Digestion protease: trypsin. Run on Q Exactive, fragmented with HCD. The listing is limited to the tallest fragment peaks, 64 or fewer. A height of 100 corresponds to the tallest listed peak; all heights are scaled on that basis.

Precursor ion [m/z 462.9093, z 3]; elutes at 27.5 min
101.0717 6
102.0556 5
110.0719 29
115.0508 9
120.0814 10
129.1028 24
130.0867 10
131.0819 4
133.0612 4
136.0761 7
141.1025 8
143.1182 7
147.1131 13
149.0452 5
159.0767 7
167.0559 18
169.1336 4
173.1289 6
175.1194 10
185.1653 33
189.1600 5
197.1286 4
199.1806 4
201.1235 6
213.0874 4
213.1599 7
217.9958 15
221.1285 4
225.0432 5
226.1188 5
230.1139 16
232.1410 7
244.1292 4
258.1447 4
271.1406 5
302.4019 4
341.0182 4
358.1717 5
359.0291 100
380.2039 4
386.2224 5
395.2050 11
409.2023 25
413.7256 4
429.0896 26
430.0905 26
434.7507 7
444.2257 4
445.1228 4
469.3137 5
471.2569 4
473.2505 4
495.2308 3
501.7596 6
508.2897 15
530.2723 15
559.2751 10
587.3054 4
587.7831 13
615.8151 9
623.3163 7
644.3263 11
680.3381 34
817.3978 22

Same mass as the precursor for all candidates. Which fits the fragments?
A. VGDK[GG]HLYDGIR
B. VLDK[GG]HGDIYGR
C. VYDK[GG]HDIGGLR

Final answer: B, VLDK[GG]HGDIYGR.

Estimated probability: 99%
Fragment assignments: y1 (175.1194), y2 (232.1410), y3 (395.2050), y4 (508.2897), y5 (623.3163), y6 (680.3381), y7 (817.3978), y7(2+) (409.2023), y8(2+) (530.2723), y9(2+) (587.7831), y10(2+) (644.3263), b2 (213.1599), a2 (185.1653), internal-LDK[GG] (471.2569), internal-DK[GG]H (495.2308), immonium H (110.0719), immonium Y (136.0761)